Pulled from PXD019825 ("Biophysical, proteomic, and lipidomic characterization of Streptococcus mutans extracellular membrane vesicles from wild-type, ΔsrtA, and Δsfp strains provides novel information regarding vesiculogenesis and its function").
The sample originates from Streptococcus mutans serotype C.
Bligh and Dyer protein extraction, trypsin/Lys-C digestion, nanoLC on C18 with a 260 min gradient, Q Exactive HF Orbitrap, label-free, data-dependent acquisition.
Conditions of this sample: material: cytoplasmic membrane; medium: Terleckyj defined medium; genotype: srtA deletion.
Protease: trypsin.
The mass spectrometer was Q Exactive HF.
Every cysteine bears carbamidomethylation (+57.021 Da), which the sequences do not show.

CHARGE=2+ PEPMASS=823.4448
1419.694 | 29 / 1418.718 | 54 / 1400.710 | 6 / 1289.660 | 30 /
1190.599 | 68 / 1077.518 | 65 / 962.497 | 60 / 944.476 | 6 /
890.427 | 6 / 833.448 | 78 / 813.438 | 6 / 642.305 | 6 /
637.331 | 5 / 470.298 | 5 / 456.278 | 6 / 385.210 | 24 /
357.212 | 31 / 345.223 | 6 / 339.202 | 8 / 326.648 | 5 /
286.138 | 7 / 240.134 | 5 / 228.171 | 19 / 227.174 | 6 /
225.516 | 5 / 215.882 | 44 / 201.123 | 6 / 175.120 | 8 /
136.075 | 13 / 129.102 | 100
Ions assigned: {"833.448": "y7", "1190.599": "y10", "1077.518": "y9", "962.497": "y8", "1418.718": "y12", "357.212": "b3", "1289.660": "y11", "228.171": "b2", "136.075": "Imm-Y", "339.202": "b3-H2O", "175.120": "y1", "456.278": "b4", "944.476": "y8-H2O", "1400.710": "y12-H2O", "345.223": "y3", "813.438": "b7", "470.298": "internal KEVL", "637.331": "y5"}
Assignment: VKEVLDEPVYELGR
Confidence: high, 99%
Lower-ranked matches: none
Theoretical neutral mass: 1644.8723 Da
Bond coverage: 9 of 13
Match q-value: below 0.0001